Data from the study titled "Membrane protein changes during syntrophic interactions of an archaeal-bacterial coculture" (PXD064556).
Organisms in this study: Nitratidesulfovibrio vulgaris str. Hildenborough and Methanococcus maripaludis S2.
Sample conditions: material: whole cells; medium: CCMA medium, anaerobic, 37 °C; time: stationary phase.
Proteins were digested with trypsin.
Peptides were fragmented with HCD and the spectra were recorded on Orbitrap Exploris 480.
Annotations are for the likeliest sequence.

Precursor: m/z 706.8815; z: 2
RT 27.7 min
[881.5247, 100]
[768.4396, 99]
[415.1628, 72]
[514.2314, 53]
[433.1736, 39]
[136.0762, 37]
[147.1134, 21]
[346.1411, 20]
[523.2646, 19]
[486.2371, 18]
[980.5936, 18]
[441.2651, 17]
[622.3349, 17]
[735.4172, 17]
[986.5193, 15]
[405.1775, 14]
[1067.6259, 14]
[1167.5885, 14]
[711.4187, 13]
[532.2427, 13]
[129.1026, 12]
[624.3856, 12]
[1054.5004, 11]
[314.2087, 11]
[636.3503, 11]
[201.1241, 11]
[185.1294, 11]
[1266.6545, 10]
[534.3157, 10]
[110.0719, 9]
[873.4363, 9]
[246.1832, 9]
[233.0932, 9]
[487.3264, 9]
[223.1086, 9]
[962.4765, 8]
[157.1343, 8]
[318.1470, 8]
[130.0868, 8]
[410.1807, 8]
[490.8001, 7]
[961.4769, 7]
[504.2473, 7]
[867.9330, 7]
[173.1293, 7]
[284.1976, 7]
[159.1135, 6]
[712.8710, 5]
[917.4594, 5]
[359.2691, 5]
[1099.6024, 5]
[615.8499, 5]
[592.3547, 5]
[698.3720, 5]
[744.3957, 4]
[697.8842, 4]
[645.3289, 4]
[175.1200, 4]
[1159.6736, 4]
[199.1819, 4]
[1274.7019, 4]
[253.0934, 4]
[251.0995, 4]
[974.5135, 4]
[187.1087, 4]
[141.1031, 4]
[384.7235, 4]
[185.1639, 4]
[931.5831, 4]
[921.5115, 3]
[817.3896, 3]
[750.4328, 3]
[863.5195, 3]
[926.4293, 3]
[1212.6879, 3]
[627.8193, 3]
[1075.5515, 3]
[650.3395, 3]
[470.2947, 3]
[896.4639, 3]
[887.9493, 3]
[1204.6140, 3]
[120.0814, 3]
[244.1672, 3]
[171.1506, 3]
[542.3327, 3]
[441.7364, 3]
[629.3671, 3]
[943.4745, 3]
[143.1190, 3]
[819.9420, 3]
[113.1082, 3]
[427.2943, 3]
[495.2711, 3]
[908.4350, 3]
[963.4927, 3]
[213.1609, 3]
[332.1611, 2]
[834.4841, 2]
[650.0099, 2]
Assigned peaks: y1 (147.1134) | y2 (246.1832) | y3 (359.2691) | y4 (487.3264) | y5 (624.3856) | y6 (711.4187) | y7 (768.4396) | y7++ (384.7235) | y8 (881.5247) | y8++ (441.2651) | y9 (980.5936) | y9++ (490.8001) | y10 (1067.6259) | y10++ (534.3157) | y11++ (615.8499) | b3 (346.1411) | b4 (433.1736) | b5 (532.2427) | b6 (645.3289) | b10 (1054.5004) | b11 (1167.5885) | b12 (1266.6545) | y1-H2O (129.1026) | y1-NH3 (130.0868) | y4-NH3 (470.2947) | y7-H2O (750.4328) | y8-H2O (863.5195) | y11-H2O (1212.6879) | b4-H2O (415.1628) | b5-H2O (514.2314) | b9-H2O (908.4350) | a3 (318.1470) | a4 (405.1775) | a5 (504.2473) | precursor-H2O++ (697.8842) | precursor-NH3++ (698.3720) | int SV-CO (159.1135) | int VL-CO (185.1639) | int SV (187.1087) | int VL (213.1609) | int GSHQ (410.1807) | imm. H (110.0719) | imm. Y (136.0762)
Peptide: [-17.0265]-QAYSVLGSHQLVK
Reliability: 0.99
Chemical formula: C64H101N17O19
Cleavages seen: 11 of 12
Protein: Large ribosomal subunit protein bL17 (rplQ, Q72CF3)
Taxon: Nitratidesulfovibrio vulgaris
Order taken from the database: Q1-A2